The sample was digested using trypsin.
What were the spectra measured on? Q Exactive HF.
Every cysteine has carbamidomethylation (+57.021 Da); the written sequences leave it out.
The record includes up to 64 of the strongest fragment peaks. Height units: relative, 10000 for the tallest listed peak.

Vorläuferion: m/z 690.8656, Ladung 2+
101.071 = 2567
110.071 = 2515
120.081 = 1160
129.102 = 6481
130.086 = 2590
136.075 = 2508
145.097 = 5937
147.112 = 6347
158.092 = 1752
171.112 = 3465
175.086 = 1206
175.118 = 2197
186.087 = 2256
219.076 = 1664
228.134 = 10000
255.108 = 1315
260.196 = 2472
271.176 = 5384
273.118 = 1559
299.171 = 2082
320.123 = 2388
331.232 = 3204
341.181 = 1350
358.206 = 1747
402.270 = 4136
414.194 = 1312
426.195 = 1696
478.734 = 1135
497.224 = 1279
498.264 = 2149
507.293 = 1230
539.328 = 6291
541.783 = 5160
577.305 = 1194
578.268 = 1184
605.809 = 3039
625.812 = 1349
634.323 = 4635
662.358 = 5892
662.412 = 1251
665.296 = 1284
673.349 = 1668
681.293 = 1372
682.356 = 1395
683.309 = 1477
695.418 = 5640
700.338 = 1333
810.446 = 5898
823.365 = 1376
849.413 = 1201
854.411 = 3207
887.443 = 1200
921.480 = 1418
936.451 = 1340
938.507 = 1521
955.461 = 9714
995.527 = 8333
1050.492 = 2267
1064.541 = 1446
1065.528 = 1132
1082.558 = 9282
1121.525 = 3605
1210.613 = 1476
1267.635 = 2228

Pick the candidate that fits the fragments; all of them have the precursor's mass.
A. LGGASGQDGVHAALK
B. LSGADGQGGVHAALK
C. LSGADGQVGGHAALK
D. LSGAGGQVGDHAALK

The answer is A. Matches (b and y ions) = 22 for A, 10 for B, 9 for C and 13 for D.

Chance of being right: 0.99
Ions assigned: 147.112 y1, 260.196 y2, 331.232 y3, 402.270 y4, 539.328 y5, 695.418 y7, 810.446 y8, 938.507 y9, 995.527 y10, 498.264 y10(2+), 1082.558 y11, 541.783 y11(2+), 577.305 y12(2+), 1210.613 y13, 605.809 y13(2+), 1267.635 y14, 634.323 y14(2+), 171.112 b2, 228.134 b3, 299.171 b4, 1050.492 b12, 1121.525 b13, 129.102 y1-H2O, 130.086 y1-NH3, 921.480 y9-NH3, 1064.541 y11-H2O, 1065.528 y11-NH3, 625.812 y14-NH3(2+), 271.176 a4, 682.356 prec-NH3(2+), 158.092 int. GQ-CO, 186.087 int. GQ, 255.108 int. SGQ-H2O, 273.118 int. SGQ, 101.071 Imm-Q, 110.071 Imm-H